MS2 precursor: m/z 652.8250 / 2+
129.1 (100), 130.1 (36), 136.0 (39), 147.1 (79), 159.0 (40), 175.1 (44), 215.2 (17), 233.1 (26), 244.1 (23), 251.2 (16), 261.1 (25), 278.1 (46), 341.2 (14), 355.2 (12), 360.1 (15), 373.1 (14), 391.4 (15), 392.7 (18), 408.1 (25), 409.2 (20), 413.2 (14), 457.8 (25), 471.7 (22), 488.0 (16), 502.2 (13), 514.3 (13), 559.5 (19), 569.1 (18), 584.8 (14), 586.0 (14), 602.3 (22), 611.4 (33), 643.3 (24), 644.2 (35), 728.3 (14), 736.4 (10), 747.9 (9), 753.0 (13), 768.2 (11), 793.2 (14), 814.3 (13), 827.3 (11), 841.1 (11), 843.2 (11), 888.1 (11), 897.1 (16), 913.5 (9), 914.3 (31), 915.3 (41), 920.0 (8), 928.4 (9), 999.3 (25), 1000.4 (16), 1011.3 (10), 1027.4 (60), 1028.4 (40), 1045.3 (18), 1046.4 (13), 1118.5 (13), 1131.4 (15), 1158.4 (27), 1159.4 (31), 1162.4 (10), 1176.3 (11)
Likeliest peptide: EENIVEEAIMK
Probability correct: 70%
Also possible: WWNVLPTNM[Oxidation]K - 5%
Neutral mass: 1303.635 Da
Peak identities (first sequence): y1-H2O at 129.1; y1 at 147.1; b9 at 1027.4; y2 at 278.1; b9 M+1 at 1028.4; b8 at 914.3; b10 at 1158.4; b3 or y3-H2O at 373.1; y9 at 1046.4; b7 at 843.2

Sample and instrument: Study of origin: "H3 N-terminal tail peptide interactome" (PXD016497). Organism: Xenopus laevis. Cleaved with trypsin. Mass spectrometer: Orbitrap Fusion. Fragmentation method: HCD. Fragment tolerance: 0.5 m/z.